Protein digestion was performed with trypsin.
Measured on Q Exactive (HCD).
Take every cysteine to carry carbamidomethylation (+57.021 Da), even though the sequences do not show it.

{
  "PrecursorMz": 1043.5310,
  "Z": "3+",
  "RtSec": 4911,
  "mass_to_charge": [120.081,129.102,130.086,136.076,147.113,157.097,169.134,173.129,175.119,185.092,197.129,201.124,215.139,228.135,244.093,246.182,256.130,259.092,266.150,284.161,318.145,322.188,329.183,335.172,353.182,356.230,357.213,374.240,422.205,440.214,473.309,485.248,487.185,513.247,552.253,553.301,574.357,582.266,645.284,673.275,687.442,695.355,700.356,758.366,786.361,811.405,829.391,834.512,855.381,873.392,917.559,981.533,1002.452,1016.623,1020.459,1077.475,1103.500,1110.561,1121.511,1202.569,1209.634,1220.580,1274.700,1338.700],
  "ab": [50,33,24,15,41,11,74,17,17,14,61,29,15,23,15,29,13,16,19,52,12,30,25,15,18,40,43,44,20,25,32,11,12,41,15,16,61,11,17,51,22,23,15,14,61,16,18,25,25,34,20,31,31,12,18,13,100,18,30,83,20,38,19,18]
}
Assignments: imm F at 120.08; y1-H2O at 129.10; y1-NH3 at 130.09; y1 at 147.11; internal-VP-CO at 169.13; internal-VP at 197.13; a2 at 201.12; internal-LT at 215.14; internal-VQ at 228.14; y2 at 246.18; internal-EE at 259.09; internal-PVS-H2O at 266.15; internal-PVS at 284.16; internal-TVQ at 329.18; y3-H2O at 356.23; y3-NH3 at 357.21; y3 at 374.24; y4 at 473.31; a4 at 485.25; b4 at 513.25; b9-H2O²⁺ at 552.25; y5 at 574.36; a5 at 645.28; b5 at 673.28; y6 at 687.44; a6 at 758.37; b6 at 786.36; y7 at 834.51; b7-H2O at 855.38; b7 at 873.39; b8-H2O at 1002.45; b8 at 1020.46; b9-H2O at 1103.50; b9 at 1121.51; b10-H2O at 1202.57; b10 at 1220.58; y11-CH4SO at 1274.70; y11 at 1338.70
Putative peptide: DLFHCISFTVPVSSSIEEVM(ox)FLTVQVK
Reliability: 0.99
Modified residues: oxidation on M20; Formula: C142H222N32O43S2; Precursor mass error: +3.2 ppm; Bonds covered: 15 of 26; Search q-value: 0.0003; Neutral mass: 3127.571 Da; Residues the ladder does not order: D1-H4, P11-I16, E17-M20